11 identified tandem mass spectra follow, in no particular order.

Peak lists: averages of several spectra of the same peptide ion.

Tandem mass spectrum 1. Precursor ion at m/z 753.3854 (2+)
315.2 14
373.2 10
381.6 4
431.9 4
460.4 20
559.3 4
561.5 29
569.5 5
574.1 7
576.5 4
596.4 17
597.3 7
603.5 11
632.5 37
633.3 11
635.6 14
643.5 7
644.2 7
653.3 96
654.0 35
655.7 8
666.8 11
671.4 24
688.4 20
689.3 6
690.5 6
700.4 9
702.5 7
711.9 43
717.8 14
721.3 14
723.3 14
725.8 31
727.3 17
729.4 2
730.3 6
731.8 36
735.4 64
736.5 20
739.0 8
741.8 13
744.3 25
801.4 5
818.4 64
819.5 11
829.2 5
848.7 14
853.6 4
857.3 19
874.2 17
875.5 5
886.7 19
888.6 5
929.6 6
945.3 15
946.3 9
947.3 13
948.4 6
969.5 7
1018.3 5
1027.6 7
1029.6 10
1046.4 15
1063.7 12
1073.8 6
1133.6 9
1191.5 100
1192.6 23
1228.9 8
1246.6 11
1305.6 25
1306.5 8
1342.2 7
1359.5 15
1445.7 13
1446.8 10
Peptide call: AENPFEWATSLLK
Probability: 0.99
Chemical formula: C70H104N16O21 | Calculated mass: 1504.7562 Da | Protein's organism: Schizosaccharomyces pombe | Order not fixed by the main ion series: P4-F5
Peaks accounted for: 315.2 b3, 373.2 y3, 460.4 y4, 559.3 b5, 561.5 y5, 596.4 y10^2+, 632.5 y6, 653.3 y11^2+, 688.4 b6, 689.3 b6 iso1, 717.8 y12^2+, 744.3 precursor-H2O^2+, 801.4 y7-NH3, 818.4 y7, 819.5 y7 iso1, 857.3 b7-NH3, 874.2 b7, 929.6 y8-H2O, 945.3 b8, 946.3 b8 iso1, 947.3 y8, 948.4 y8 iso1, 1018.3 a9, 1046.4 b9, 1133.6 b10, 1191.5 y10, 1192.6 y10 iso1, 1246.6 b11, 1305.6 y11, 1306.5 y11 iso1, 1359.5 b12

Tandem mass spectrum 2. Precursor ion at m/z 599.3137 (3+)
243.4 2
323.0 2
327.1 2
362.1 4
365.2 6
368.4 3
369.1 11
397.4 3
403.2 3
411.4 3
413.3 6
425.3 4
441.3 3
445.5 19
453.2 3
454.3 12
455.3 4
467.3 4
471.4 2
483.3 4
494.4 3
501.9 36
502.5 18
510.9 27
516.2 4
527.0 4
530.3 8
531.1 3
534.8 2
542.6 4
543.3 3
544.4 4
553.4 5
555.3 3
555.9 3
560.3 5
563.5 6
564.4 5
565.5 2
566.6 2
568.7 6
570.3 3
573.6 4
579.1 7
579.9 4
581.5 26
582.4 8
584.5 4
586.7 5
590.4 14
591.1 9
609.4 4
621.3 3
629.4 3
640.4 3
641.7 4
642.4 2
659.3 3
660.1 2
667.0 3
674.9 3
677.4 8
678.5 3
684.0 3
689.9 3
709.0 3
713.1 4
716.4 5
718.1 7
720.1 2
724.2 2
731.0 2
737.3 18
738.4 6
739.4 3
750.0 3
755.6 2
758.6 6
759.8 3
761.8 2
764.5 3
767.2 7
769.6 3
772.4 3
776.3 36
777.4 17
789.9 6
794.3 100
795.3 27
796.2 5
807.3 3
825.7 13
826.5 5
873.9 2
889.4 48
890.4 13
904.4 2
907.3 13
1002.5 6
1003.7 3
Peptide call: FDVPFAVILGQDEFAK
Probability: 0.99
Chemical formula: C86H126N18O24 | Calculated mass: 1794.9192 Da | Protein's organism: Schizosaccharomyces pombe | Order not fixed by the main ion series: F1-V3, P4-V7, Q11-E13, F14-A15
Peaks accounted for: 362.1 b3, 365.2 y3, 369.1 y6^2+, 445.5 b8^2+ or y8-H2O^2+, 454.3 y8^2+, 501.9 b9^2+, 510.9 y9^2+, 530.3 b10^2+, 659.3 b6-H2O, 737.3 y6, 738.4 y6 iso1, 776.3 b7, 777.4 b7 iso1, 794.3 y7, 795.3 y7 iso1, 825.7 b15^2+, 889.4 b8, 890.4 b8 iso1, 907.3 y8

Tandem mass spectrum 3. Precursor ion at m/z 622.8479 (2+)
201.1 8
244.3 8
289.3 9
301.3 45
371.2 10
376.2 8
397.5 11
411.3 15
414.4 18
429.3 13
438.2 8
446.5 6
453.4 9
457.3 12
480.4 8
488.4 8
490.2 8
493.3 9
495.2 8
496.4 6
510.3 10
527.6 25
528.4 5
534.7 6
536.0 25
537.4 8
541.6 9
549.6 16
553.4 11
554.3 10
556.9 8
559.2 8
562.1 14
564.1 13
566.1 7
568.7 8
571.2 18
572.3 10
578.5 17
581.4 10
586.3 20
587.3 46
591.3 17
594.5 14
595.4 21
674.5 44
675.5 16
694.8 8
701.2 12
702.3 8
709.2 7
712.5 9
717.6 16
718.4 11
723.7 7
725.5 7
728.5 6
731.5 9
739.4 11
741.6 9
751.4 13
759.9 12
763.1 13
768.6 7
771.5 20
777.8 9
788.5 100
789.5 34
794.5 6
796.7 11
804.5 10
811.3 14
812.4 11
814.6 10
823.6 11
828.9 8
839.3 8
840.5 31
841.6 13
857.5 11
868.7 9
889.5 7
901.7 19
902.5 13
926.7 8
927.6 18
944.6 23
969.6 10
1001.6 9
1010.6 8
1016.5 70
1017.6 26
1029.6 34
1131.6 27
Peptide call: IDDLNFLIGPK
Probability: 0.99
Chemical formula: C58H93N13O17 | Calculated mass: 1243.6812 Da | Protein's organism: Schizosaccharomyces pombe | Order not fixed by the main ion series: P10-K11
Peaks accounted for: 201.1 a2, 244.3 y2, 301.3 y3, 414.4 y4, 429.3 a4, 457.3 b4, 527.6 y5, 528.4 y5 iso1, 553.4 b5-H2O, 571.2 b5, 674.5 y6, 675.5 y6 iso1, 788.5 y7, 789.5 y7 iso1, 901.7 y8, 927.6 b8-NH3, 944.6 b8, 1001.6 b9, 1016.5 y9, 1017.6 y9 iso1, 1131.6 y10

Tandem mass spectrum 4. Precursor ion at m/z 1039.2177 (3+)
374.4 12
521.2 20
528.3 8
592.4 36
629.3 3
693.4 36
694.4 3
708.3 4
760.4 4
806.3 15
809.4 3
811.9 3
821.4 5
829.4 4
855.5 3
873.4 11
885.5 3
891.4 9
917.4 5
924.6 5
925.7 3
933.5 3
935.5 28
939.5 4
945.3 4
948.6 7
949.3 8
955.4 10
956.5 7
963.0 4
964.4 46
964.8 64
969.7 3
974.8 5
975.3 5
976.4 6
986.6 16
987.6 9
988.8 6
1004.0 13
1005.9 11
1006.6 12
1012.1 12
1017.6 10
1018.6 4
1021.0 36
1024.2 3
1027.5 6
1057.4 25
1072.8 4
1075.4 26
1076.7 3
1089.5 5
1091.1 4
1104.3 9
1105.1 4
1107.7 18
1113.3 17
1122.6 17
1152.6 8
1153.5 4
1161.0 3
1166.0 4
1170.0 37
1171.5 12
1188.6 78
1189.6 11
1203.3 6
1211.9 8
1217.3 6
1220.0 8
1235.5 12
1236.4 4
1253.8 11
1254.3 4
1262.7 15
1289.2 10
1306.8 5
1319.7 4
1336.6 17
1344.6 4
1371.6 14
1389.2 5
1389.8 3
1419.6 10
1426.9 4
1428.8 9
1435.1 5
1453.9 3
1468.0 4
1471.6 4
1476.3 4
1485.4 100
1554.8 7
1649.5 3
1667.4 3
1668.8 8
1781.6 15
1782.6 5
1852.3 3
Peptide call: FVGGTNTTLIALPSVFNYLTAELTAM(+15.99)NIK
Probability: 0.99
Chemical formula: C142H227N33O43S | Calculated mass: 3114.6311 Da | Protein's organism: Schizosaccharomyces pombe | Order not fixed by the main ion series: F1-T7, I10-A11, P13-Y18, I28-K29
Peaks accounted for: 374.4 y3, 521.2 y4, 592.4 y5, 693.4 y6, 694.4 y6 iso1, 760.4 b8-H2O, 806.3 y7, 873.4 b9-H2O, 891.4 b9, 917.4 y8-H2O, 935.5 y8, 948.6 b18^2+, 964.8 y17^2+, 986.6 b10-H2O, 987.6 b10-H2O iso1, 1006.6 y9, 1012.1 y18-H2O^2+, 1021.0 y18^2+, 1075.4 b11, 1089.5 y10-H2O, 1091.1 b21^2+, 1104.3 y20-H2O^2+, 1107.7 y10, 1113.3 y20^2+, 1170.0 y21^2+, 1171.5 b12-NH3, 1188.6 b12, 1189.6 b12 iso1, 1220.0 y22^2+, 1253.8 b24-H2O^2+, 1262.7 b24^2+, 1289.2 b25-H2O^2+, 1371.6 b26^2+, 1428.8 b27^2+, 1453.9 b15-H2O

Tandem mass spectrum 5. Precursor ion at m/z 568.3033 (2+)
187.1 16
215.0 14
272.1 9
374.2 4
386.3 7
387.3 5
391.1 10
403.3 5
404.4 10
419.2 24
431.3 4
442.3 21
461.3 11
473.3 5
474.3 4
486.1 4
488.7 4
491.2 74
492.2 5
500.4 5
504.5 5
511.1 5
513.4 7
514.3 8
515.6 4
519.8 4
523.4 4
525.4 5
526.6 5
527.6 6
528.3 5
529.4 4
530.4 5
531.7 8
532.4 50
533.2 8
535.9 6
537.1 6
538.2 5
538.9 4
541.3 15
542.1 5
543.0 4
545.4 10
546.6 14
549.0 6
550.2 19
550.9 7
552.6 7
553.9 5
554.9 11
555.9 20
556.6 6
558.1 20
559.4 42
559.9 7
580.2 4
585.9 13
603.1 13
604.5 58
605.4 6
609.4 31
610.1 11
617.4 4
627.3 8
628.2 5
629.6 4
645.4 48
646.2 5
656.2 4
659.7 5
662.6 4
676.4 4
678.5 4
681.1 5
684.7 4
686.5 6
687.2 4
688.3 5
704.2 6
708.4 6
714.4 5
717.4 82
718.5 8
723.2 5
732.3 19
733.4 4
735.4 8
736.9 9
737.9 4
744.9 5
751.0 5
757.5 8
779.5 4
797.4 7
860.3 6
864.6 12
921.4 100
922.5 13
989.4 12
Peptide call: DVGFLLSQEK
Probability: 0.99
Chemical formula: C51H82N12O17 | Calculated mass: 1134.5921 Da | Protein's organism: Schizosaccharomyces pombe | Order not fixed by the main ion series: D1-V2
Peaks accounted for: 187.1 a2, 215.0 b2, 272.1 b3, 391.1 a4, 404.4 y3, 419.2 b4, 461.3 y8^2+, 491.2 y4, 492.2 y4 iso1, 514.3 b5-H2O, 532.4 b5, 559.4 precursor-H2O^2+, 604.5 y5, 605.4 y5 iso1, 627.3 b6-H2O, 628.2 b6-H2O iso1, 645.4 b6, 714.4 b7-H2O, 717.4 y6, 718.5 y6 iso1, 732.3 b7, 733.4 b7 iso1, 860.3 b8, 864.6 y7, 921.4 y8, 922.5 y8 iso1, 989.4 b9

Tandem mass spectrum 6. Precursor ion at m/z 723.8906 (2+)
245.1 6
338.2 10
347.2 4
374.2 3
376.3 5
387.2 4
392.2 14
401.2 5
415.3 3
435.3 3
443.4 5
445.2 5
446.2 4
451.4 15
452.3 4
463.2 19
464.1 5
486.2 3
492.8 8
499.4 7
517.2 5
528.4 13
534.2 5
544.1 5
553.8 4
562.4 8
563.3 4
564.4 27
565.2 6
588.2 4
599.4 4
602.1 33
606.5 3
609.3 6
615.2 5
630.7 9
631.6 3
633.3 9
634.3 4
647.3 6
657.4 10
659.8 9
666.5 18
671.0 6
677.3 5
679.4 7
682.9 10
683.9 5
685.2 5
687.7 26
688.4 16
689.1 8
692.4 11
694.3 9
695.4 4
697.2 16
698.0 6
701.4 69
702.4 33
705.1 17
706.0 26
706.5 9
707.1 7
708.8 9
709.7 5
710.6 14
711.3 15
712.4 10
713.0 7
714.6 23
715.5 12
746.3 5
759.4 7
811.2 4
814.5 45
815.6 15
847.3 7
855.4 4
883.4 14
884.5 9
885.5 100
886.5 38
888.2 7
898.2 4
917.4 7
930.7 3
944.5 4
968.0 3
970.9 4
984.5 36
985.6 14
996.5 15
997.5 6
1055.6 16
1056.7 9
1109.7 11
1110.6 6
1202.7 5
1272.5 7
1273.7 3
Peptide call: DEFAVALHLIYR
Probability: 0.99
Chemical formula: C68H103N17O18 | Calculated mass: 1445.7667 Da | Protein's organism: Schizosaccharomyces pombe | Order not fixed by the main ion series: Y11-R12
Peaks accounted for: 245.1 b2, 338.2 y2, 374.2 b3-H2O, 392.2 b3, 445.2 b4-H2O, 451.4 y3, 452.3 y3 iso1, 463.2 b4, 464.1 b4 iso1, 492.8 y8^2+, 528.4 y9^2+, 534.2 a5, 564.4 y4, 602.1 y10^2+, 615.2 b6-H2O, 633.3 b6, 634.3 b6 iso1, 657.4 y11-H2O^2+, 666.5 y11^2+, 701.4 y5, 702.4 y5 iso1, 746.3 b7, 814.5 y6, 815.6 y6 iso1, 855.4 a8, 883.4 b8, 884.5 b8 iso1, 885.5 y7, 886.5 y7 iso1, 984.5 y8, 985.6 y8 iso1, 996.5 b9, 997.5 b9 iso1, 1055.6 y9, 1056.7 y9 iso1, 1109.7 b10, 1110.6 b10 iso1, 1202.7 y10

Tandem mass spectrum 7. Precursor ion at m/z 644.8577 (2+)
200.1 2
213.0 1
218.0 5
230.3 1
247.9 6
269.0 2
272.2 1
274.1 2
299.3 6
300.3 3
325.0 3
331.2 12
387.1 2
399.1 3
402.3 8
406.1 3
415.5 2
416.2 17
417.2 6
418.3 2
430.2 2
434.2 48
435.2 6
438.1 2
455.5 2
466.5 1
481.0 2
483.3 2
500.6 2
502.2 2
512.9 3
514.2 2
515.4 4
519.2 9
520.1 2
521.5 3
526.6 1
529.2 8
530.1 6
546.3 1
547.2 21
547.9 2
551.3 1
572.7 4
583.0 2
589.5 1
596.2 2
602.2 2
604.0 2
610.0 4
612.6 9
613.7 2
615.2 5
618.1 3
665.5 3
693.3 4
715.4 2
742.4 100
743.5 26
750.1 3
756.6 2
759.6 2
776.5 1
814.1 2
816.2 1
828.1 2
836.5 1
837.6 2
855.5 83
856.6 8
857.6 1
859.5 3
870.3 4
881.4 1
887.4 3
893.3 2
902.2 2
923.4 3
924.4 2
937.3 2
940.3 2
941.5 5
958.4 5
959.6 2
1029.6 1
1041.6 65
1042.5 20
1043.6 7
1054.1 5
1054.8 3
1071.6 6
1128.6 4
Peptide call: C(+57.02)SWIINLALAK
Probability: 0.99
Chemical formula: C59H97N15O15S | Calculated mass: 1287.7009 Da | Protein's organism: Schizosaccharomyces pombe | Order not fixed by the main ion series: I5-N6, A10-K11
Peaks accounted for: 218.0 y2, 331.2 y3, 402.3 y4, 406.1 a3, 416.2 b3-H2O, 417.2 b3-H2O iso1, 434.2 b3, 435.2 b3 iso1, 515.4 y5, 519.2 a4, 529.2 b4-H2O, 547.2 b4, 742.4 y7, 743.5 y7 iso1, 855.5 y8, 856.6 y8 iso1, 870.3 b7-NH3, 887.4 b7, 941.5 b8-NH3, 958.4 b8, 959.6 b8 iso1, 1041.6 y9, 1042.5 y9 iso1, 1071.6 b9, 1128.6 y10

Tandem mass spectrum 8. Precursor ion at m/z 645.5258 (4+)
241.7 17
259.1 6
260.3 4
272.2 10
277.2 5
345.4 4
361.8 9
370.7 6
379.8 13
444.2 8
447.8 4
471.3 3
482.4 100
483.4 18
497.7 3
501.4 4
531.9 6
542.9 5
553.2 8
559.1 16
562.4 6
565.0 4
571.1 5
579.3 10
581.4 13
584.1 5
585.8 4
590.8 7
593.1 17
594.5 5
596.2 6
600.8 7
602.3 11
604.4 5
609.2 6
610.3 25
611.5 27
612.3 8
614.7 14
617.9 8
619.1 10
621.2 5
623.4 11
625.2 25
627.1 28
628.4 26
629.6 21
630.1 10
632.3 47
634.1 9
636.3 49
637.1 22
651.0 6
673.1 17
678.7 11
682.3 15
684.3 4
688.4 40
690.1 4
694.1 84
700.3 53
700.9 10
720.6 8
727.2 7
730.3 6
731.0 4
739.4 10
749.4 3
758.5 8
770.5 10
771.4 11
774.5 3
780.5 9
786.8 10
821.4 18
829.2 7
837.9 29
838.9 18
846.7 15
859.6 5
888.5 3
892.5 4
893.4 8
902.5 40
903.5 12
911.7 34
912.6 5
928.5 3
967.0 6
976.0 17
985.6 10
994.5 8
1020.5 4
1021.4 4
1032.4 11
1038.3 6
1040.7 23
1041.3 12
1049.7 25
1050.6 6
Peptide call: EEM(+15.99)FHPDHPPENTDEM(+15.99)EPLPR
Probability: 0.99
Chemical formula: C109H159N29O40S2 | Calculated mass: 2578.0741 Da | Protein's organism: Schizosaccharomyces pombe | Order not fixed by the main ion series: M3-F4, H5-D7, H8-E15, P18-L19, P20-R21
Peaks accounted for: 259.1 b2, 272.2 y2, 482.4 y4, 483.4 y4 iso1, 553.2 b4, 611.5 y5, 673.1 b11-H2O^2+, 700.3 b17^3+, 758.5 y6, 902.5 b7, 903.5 b7 iso1, 911.7 b15^2+, 1040.7 b17-H2O^2+, 1049.7 b17^2+

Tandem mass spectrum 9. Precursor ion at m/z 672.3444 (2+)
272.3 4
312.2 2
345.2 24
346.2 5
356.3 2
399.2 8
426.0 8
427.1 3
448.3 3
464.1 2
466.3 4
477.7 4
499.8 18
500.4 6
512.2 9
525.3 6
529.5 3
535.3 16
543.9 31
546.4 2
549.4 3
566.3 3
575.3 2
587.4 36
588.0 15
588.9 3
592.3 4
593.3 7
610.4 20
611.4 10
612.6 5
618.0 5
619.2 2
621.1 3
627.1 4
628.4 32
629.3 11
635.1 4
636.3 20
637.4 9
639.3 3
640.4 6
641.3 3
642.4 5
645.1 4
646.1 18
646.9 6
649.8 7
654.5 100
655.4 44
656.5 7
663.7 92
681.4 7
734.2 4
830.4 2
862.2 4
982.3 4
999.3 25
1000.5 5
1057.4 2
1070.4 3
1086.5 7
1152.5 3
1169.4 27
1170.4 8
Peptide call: GLSNQYAQHGIR
Probability: 0.99
Chemical formula: C57H90N20O18 | Calculated mass: 1342.6742 Da | Protein's organism: Schizosaccharomyces pombe | Order not fixed by the main ion series: G1-L2, N4-Y6, Q8-H9, G10-I11
Peaks accounted for: 345.2 y3, 464.1 y4-H2O, 543.9 y9^2+, 587.4 y10^2+, 592.3 y5-H2O, 593.3 y5-NH3, 610.4 y5, 611.4 y5 iso1, 646.1 b6-NH3, 646.9 b6-NH3 iso1, 663.7 precursor-H2O^2+, 681.4 y6, 734.2 b7, 999.3 b9, 1086.5 y9, 1152.5 b11-NH3, 1169.4 b11, 1170.4 b11 iso1

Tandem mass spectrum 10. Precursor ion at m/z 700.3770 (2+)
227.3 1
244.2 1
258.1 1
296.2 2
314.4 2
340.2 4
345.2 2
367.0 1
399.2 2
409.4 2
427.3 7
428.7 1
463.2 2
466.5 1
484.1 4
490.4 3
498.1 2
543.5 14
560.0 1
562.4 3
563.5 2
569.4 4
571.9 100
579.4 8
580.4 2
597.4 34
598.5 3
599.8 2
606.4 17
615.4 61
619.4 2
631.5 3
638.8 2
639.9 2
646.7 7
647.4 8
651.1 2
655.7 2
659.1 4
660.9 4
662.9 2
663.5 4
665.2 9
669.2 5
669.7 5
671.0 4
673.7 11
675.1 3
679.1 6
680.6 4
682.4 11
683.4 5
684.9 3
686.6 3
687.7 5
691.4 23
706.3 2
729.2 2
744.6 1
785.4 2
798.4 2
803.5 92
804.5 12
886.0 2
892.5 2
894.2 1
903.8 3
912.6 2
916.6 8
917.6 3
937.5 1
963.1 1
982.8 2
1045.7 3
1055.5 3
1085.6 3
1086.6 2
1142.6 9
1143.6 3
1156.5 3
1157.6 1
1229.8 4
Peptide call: AVSPEIPPTYTPK
Probability: 0.99
Chemical formula: C65H102N14O20 | Calculated mass: 1398.7395 Da | Protein's organism: Schizosaccharomyces pombe | Order not fixed by the main ion series: P7-T9, P12-K13
Peaks accounted for: 244.2 y2, 345.2 y3, 490.4 y4-H2O, 569.4 a6, 571.9 y10^2+, 579.4 b6-H2O, 580.4 b6-H2O iso1, 597.4 b6, 598.5 b6 iso1, 606.4 y11-H2O^2+, 615.4 y11^2+, 665.2 y12^2+, 691.4 precursor-H2O^2+, 785.4 y7-H2O, 803.5 y7, 804.5 y7 iso1, 892.5 b9, 916.6 y8, 917.6 y8 iso1, 1045.7 y9, 1055.5 b10, 1142.6 y10, 1143.6 y10 iso1, 1229.8 y11

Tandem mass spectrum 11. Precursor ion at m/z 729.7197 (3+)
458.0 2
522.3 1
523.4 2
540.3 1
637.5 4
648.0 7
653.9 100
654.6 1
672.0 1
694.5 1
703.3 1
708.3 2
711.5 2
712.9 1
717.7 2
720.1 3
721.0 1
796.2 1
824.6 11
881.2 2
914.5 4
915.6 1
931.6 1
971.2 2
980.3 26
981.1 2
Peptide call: DIPTLGFTHYQPAQLTTVGK
Probability: 0.90
Chemical formula: C100H155N25O30 | Calculated mass: 2186.1372 Da | Protein's organism: Schizosaccharomyces pombe | Order not fixed by the main ion series: D1-I2, P3-L5, G6-Q11, P12-K20
Peaks accounted for: 637.5 b11^2+, 653.9 y18^3+, 824.6 y15^2+, 914.5 y9, 915.6 y9 iso1, 980.3 y18^2+

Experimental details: Species sampled: Schizosaccharomyces pombe. MS2 fragmentation method: CID. Fragment masses are of low resolution, good to about 0.5 m/z.